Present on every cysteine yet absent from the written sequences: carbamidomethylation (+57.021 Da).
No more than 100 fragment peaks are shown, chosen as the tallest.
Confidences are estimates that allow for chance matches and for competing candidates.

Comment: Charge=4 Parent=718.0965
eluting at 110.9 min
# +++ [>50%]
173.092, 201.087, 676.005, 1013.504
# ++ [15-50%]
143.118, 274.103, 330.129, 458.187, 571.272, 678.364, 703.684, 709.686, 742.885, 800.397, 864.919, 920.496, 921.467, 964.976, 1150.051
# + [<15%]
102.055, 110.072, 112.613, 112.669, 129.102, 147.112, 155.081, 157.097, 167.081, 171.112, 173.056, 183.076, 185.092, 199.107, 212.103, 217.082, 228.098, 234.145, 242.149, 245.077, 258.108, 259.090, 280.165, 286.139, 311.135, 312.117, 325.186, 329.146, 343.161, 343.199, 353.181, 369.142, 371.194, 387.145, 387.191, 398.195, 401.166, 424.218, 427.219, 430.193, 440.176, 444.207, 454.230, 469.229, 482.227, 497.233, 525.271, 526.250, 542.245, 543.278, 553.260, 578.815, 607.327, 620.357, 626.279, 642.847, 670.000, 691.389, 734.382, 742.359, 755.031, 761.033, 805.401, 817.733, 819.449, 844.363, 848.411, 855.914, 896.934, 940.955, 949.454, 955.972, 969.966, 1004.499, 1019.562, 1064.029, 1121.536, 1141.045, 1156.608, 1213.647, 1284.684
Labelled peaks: 147.11 y1 | 234.15 y2 | 620.36 y5 | 691.39 y6 | 819.45 y7 | 920.50 y8 | 1019.56 y9 | 578.82 y10++ | 1213.65 y11 | 607.33 y11++ | 1284.68 y12 | 642.85 y12++ | 678.36 y13++ | 742.89 y14++ | 800.40 y15++ | 864.92 y16++ | 921.47 y17++ | 964.98 y18++ | 1013.50 y19++ | 676.01 y19+++ | 1064.03 y20++ | 709.69 y20+++ | 1121.54 y21++ | 1150.05 y22++ | 201.09 b2 | 330.13 b3 | 401.17 b4 | 458.19 b5 | 571.27 b6 | 844.36 b9 | 129.10 y1-H2O | 855.91 y16-H2O++ | 955.97 y18-H2O++ | 1004.50 y19-H2O++ | 1141.05 y22-H2O++ | 183.08 b2-H2O | 312.12 b3-H2O | 440.18 b5-H2O | 553.26 b6-H2O | 173.09 a2 | 430.19 a5 | 543.28 a6 | 143.12 int(GI-CO) | 157.10 int(PS-CO) | 167.08 int(PS-H2O) | 171.11 int(GI) | 173.06 int(GD) | 185.09 int(PS) | 199.11 int(TP) | 217.08 int(DT) | 242.15 int(AGI) | 245.08 int(ED) | 258.11 int(EAG) | 259.09 int(EE) | 274.10 int(GDT) | 286.14 int(IGD) | 329.15 int(EAAG) | 343.16 int(GIGD) | 371.19 int(EAGI) | 427.22 int(PSLE) | 542.25 int(PSLED) | 102.06 E immonium | 110.07 H immonium
Peptide candidates: {"AEEAGIGDTPSLEDEAAGHVTQARMVSK": "secure"}
Modified residues: none | Molecular formula: C118H193N35O46S | Monoisotopic mass: 2868.3560 Da | Error: +0.3 ppm | Cleavages seen: 24 of 27 | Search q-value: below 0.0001 | Order not shown by the fragments: A1-E2, R24-V26

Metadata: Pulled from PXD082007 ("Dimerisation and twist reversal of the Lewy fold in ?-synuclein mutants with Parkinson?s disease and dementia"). Species: Homo sapiens. Recorded for this sample: material: brain; extract: sarkosyl-insoluble fraction; clinical group: Parkinson's disease; method: label-free LC-MS/MS, Q Exactive Plus. Enzymatic digestion was performed using trypsin. Fragmentation used: HCD.